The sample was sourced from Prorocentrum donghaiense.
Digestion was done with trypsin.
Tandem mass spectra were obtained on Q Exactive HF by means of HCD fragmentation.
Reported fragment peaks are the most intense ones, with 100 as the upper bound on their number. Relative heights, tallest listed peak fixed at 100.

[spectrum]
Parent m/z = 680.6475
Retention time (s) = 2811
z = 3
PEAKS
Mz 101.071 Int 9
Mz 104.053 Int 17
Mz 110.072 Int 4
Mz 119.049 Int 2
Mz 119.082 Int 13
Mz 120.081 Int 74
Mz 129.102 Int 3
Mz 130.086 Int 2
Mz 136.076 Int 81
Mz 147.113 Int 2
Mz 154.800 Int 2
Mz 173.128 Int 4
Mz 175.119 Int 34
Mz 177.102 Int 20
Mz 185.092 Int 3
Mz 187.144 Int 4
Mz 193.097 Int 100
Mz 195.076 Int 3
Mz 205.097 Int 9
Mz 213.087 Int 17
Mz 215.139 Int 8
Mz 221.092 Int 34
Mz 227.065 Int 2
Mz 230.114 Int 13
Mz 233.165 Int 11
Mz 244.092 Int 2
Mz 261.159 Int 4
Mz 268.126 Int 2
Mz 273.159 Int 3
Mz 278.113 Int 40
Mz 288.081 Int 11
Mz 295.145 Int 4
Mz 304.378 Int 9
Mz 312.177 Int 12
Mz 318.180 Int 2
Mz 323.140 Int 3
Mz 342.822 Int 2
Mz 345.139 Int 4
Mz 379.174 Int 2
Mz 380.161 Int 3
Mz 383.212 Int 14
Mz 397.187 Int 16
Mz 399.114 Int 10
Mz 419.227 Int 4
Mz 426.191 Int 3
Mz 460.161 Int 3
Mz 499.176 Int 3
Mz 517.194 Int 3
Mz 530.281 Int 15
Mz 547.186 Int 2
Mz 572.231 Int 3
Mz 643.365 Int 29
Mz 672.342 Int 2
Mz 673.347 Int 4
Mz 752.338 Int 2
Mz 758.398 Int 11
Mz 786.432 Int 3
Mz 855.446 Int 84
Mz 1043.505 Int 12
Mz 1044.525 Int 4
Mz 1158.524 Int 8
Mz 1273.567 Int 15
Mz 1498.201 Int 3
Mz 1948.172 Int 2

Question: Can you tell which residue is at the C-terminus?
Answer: That is arginine (R).

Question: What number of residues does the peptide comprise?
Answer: A total of 18 residues.

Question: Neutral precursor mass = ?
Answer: Evaluating 3 × (m/z − 1.00728) gives 2038.921 Da.

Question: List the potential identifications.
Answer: {"GYGFITQDDGMPDLFAHR": 0.99}

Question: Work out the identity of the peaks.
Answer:
Imm-Q	101.071
Imm-M	104.053
Imm-H	110.072
Imm-F	120.081
Imm-Y	136.076
y1	175.119
int GF-CO	177.102
int PD-CO	185.092
int IT-CO	187.144
a2	193.097
int GF	205.097
int PD	213.087
int IT	215.139
b2	221.092
int TQ	230.114
int FI-CO	233.165
int QD	244.092
int FI	261.159
b3	278.113
int DDG	288.081
y2	312.177
int GFI	318.180
int TQD	345.139
y3	383.212
int GFIT	419.227
y4	530.281
y5	643.365
y6	758.398
y7	855.446
y9	1043.505
y10	1158.524
y11	1273.567

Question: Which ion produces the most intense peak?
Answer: That peak, m/z 193.097, is a2: the first 2 residues (GY), charge 1+, minus CO.